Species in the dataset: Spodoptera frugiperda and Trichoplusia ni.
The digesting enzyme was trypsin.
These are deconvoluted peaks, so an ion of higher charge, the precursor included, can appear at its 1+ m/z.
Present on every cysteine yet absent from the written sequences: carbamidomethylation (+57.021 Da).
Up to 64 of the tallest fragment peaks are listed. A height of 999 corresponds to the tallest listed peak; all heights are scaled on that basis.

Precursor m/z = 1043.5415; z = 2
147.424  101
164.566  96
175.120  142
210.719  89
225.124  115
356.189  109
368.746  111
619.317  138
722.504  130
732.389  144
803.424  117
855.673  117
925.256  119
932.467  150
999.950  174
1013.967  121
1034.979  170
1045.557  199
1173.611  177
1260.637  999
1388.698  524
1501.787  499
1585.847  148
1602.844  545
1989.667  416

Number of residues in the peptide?
It contains 18 residues.

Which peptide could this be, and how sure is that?
QLNQTLQSQLEAVEETVR
Reliability: 0.99

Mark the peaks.
175.120 -> y1, 732.389 -> y6, 803.424 -> y7, 932.467 -> y8, 1045.557 -> y9, 1173.611 -> y10, 1260.637 -> y11, 1388.698 -> y12, 1501.787 -> y13, 1602.844 -> y14, 356.189 -> b3, 225.124 -> b2-NH3